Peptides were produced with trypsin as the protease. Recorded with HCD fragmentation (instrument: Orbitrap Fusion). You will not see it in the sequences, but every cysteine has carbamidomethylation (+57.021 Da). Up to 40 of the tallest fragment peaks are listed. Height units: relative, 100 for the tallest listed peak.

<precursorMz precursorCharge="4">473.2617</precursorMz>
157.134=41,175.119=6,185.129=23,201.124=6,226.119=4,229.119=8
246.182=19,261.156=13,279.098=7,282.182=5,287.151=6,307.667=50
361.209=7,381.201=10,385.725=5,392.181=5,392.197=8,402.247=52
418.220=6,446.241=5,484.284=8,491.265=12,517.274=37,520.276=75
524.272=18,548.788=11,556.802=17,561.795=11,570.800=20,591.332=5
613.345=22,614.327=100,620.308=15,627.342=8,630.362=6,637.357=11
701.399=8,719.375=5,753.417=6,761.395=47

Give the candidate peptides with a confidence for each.
1. FRNPVRPGDTLIYDVK, 0.99

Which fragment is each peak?
y2 246.182
y3 361.209
y4 524.272
y5 637.357
b3 418.220
b6^2+ 385.725
b9^2+ 520.276
b10^2+ 570.800
b11^2+ 627.342
b2-17 287.151
b6-17 753.417
b10-18^2+ 561.795
int IYD 392.181
Further peaks fit a co-eluting peptide: GKYPLAAVEVMNK, 3+, precursor 473.93. Ions: y2 261.156, y3 392.197, b4 446.241, y4 491.265, y5 620.308, b6 630.362, b7 701.399, y6 719.375